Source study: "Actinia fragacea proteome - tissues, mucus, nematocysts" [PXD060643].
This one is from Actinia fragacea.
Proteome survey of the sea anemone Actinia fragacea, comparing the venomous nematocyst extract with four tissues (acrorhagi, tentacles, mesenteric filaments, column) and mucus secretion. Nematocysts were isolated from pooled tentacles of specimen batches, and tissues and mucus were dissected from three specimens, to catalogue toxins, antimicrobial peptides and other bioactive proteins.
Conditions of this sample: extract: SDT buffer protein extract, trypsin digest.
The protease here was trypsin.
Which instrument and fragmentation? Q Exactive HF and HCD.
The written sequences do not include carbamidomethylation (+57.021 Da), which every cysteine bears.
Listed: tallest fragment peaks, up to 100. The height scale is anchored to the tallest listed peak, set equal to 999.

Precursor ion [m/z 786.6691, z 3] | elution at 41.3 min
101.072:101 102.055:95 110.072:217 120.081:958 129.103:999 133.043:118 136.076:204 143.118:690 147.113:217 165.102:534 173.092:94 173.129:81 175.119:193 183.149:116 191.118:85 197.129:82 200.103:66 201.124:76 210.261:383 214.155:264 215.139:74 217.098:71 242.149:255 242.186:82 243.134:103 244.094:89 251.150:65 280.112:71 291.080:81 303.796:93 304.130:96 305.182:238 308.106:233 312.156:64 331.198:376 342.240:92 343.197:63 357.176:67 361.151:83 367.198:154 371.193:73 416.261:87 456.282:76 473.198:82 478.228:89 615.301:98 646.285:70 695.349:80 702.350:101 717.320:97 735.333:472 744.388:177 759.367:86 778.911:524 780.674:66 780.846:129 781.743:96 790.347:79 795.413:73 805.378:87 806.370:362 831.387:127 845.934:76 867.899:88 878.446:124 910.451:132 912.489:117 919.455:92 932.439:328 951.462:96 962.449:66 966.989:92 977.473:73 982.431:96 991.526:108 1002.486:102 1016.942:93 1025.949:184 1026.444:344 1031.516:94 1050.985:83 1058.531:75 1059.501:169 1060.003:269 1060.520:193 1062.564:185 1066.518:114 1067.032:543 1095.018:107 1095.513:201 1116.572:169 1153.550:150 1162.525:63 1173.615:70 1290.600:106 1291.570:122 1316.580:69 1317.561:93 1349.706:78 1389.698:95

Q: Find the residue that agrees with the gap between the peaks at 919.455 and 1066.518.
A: Spacing 147.063 -> phenylalanine (F), residue mass 147.068.

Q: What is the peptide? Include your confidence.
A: FCSNDGVQCHSFIAPSMDGTK - secure, 99%

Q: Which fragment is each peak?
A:
147.11  y1
305.18  y3
735.33  y7
806.37  y8
919.46  y9
1066.52  y10
1153.55  y11
1290.60  y12
867.90  y16++
982.43  y18++
1025.95  y19++
308.11  b2
129.10  y1-H2O
717.32  y7-H2O
780.85  y14-H2O++
1016.94  y19-H2O++
280.11  a2
780.67  precursor-H2O+++
101.07  Imm-Q
110.07  Imm-H
120.08  Imm-F
133.04  Imm-C(cam)
1026.44  y19++ 13C

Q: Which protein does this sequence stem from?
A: A disintegrin and metalloproteinase with thrombospondin motifs 6-like (LOC116295527, A0A6P8I2U8, Actinia tenebrosa), residues 489 to 509.